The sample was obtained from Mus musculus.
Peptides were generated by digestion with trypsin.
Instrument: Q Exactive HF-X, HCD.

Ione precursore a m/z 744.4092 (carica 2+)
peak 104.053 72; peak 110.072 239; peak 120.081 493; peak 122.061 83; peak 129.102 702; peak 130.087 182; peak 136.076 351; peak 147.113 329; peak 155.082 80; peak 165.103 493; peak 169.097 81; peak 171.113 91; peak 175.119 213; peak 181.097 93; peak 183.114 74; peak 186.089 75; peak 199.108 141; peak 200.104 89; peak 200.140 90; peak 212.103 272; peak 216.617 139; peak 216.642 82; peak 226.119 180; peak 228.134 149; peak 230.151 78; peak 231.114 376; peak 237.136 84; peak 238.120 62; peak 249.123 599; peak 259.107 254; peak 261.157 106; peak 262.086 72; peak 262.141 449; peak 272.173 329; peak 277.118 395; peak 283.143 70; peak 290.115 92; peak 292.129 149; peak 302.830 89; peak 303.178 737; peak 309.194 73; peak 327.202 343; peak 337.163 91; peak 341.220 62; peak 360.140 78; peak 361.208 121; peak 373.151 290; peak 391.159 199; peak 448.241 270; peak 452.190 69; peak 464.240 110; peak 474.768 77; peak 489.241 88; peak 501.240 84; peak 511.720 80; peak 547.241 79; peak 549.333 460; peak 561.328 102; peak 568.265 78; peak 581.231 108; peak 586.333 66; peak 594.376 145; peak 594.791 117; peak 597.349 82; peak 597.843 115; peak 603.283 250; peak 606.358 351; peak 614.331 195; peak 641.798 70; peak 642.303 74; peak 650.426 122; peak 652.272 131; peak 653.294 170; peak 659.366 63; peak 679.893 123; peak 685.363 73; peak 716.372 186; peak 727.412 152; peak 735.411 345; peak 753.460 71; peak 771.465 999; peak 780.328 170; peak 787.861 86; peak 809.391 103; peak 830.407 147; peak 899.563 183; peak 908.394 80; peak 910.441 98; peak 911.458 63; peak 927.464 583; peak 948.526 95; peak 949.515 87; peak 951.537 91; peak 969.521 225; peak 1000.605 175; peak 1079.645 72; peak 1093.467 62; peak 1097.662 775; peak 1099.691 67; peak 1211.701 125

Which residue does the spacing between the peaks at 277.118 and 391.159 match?
Spacing 114.041 -> asparagine (N), residue mass 114.043.

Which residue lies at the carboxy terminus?
K, that is, lysine.

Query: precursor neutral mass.
1486.804 Da = 2 × (m/z − 1.00728).

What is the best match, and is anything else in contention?
EFNPTKPLLSVN(+0.98)K
Conf.: 99%
Runners-up: nothing close

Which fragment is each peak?
147.113 y1 +K
262.141 y2 +N(+0.98)
361.208 y3 +V
448.241 y4 +S
561.328 y5 +L
771.465 y7 +PL
899.563 y8 +K
1000.605 y9 +T
1097.662 y10 +P
549.333 y10²⁺
1211.701 y11 +N
606.358 y11²⁺
679.893 y12²⁺ +F
277.118 b2 +EF
391.159 b3 +N
129.102 y1-H2O
130.087 y1-NH3
753.460 y7-H2O
1079.645 y10-H2O
597.349 y11-H2O²⁺
597.843 y11-NH3²⁺
259.107 b2-H2O
373.151 b3-H2O
249.123 a2
735.411 precursor-H2O²⁺
171.113 internal PT-CO
181.097 internal PT-H2O
199.108 internal PT
212.103 internal NP
230.151 internal TK
309.194 internal PTK-H2O
327.202 internal PTK
650.426 internal PTKPLL
120.081 imm F

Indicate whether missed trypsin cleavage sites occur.
Zero.

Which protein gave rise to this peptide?
Ataxin-2-like protein (Atxn2l, Q7TQH0), residues 668 to 680.

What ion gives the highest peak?
The ion y7 gives the peak at m/z 771.465; it corresponds to the last 7 residues (PLLSVNK), charge 1+.

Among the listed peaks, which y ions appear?
y1, y2, y3, y4, y5, y7, y8, y9, y10, y11 and y12.